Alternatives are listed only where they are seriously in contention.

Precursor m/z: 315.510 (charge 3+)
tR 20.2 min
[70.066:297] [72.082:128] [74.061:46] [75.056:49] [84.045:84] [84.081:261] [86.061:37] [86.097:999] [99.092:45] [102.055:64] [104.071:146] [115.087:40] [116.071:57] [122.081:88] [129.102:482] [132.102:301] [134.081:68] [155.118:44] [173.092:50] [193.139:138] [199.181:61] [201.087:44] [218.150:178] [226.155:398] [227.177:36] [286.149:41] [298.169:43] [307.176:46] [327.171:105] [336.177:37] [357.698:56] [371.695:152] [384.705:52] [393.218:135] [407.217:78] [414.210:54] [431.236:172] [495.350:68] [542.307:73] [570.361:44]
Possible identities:
#1 REAGKEAAL [secure, 98%]
Monoisotopic mass: 943.5087 Da
Bonds covered: 6 of 8
From protein: Condensin complex subunit 2 (NCAPH, Q15003)
Position in protein: 670-678
Measured neutral mass: 943.508 Da
Peak labels: 84.045 -> E-H2O immonium, 84.081 -> K-NH3 immonium, 86.097 -> L/I immonium, 102.055 -> E immonium, 132.102 -> y1, 286.149 -> b2, 327.171 -> b6-H2O(2+), 336.177 -> b6(2+), 371.695 -> b7(2+), 407.217 -> b8(2+), 414.210 -> b4, 542.307 -> b5

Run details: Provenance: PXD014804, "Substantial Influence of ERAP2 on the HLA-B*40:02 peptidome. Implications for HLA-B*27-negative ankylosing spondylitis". The sample was sourced from Homo sapiens. Experimental condition: strain: HMy2.C1R transfected with HLA-B*40:02; material: B lymphoblastoid cells; extract: HLA class I-bound peptides (W6/32 immunoaffinity, acid elution). No protease step here; the peptides were measured undigested. For these measurements the instrument was Q Exactive and fragmentation was done by HCD.